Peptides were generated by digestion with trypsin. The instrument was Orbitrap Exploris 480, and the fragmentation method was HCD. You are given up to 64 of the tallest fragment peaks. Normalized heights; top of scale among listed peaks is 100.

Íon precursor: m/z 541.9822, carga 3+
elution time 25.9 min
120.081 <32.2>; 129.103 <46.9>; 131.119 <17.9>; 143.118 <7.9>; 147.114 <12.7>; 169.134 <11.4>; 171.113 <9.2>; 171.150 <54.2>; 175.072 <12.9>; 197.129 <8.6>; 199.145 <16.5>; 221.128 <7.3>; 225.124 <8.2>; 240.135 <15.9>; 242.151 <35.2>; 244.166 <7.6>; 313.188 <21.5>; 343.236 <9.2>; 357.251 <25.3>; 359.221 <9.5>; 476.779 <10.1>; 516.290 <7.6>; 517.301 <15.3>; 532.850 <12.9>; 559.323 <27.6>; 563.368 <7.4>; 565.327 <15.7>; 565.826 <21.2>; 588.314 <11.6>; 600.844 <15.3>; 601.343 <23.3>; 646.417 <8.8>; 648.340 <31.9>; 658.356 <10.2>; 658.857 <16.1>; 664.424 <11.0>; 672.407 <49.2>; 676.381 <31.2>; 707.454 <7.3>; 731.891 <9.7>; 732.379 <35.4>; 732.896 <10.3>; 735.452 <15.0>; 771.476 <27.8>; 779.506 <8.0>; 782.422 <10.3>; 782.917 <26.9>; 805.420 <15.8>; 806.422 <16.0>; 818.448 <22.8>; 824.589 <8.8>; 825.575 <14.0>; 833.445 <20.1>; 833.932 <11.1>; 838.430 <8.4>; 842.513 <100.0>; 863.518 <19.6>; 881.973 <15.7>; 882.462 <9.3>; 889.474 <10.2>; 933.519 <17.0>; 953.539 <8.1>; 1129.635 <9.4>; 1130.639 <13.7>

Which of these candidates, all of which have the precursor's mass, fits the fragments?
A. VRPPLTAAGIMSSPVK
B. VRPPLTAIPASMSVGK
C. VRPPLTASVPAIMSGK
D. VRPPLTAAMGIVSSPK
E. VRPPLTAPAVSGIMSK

(A)

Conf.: very strong, 99%
Identified fragments: y1 +K (147.114); y3 +PV (343.236); y5 +SS (517.301); y6 +M (648.340); y8 +GI (818.448); y9 +A (889.474); b5 (563.368); b6 +T (664.424); b7 +A (735.452); b9 +AG (863.518); y1-H2O (129.103); y14-NH3^2+ (676.381); b2-NH3^2+ (120.081); b7-H2O^2+ (359.221)
Apparently also in the isolation window: LQAVLSISPR [z=2] - b2 (242.151); b3 (313.188); y5 (559.323); y6 (672.407); y7 (771.476); y8 (842.513)